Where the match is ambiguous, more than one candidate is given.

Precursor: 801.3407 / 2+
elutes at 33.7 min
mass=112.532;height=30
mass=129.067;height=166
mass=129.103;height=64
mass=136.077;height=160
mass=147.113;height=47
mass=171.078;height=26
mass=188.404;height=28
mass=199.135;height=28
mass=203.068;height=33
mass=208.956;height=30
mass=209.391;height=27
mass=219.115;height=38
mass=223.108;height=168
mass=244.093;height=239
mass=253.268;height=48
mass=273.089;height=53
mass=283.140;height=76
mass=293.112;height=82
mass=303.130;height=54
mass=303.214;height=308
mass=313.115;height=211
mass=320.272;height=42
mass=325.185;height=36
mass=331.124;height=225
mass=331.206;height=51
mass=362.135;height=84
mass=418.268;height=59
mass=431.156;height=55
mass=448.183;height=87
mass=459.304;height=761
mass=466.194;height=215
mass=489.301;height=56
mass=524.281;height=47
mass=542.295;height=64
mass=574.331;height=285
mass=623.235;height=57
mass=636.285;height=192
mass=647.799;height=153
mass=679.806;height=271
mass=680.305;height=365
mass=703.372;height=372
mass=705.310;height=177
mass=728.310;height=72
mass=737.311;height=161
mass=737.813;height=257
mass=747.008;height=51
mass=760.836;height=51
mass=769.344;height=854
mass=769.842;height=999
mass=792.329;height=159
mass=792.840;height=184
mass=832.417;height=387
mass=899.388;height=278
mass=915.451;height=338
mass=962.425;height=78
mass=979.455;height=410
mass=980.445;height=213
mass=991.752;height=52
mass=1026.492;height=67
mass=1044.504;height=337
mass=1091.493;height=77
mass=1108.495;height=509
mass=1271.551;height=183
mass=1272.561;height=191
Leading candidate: GADSYEM(ox)EEDGVRK - high
Calculated monoisotopic mass: 1600.6675 Da; Protein's organism: Homo sapiens; Residues the ladder does not order: G1-A2, G11-V12
What each peak is: 129.067 [b2]; 129.103 [y1-18]; 136.077 [Imm-Y]; 147.113 [y1]; 203.068 [int DS]; 244.093 [b3]; 293.112 [int YE]; 303.130 [a4]; 303.214 [y2]; 313.115 [b4-18]; 331.124 [b4]; 459.304 [y4]; 574.331 [y5]; 623.235 [b6]; 636.285 [y10^2+]; 647.799 [y11-64^2+]; 679.806 [y11^2+]; 680.305 [y11^2+ isotope]; 703.372 [y6]; 705.310 [y12-64^2+]; 728.310 [y12-18^2+]; 737.311 [y12^2+]; 737.813 [y12^2+ isotope]; 769.344 [prec-64^2+]; 769.842 [prec-64^2+ isotope]; 792.329 [prec-18^2+]; 792.840 [prec-17^2+]; 832.417 [y7]; 915.451 [y8-64]; 962.425 [y8-17]; 979.455 [y8]; 1044.504 [y9-64]; 1108.495 [y9]; 1271.551 [y10]; 1272.561 [y10 isotope]

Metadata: Sample species: Homo sapiens. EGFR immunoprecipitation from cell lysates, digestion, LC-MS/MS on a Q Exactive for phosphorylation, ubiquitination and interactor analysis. Fragmentation = HCD.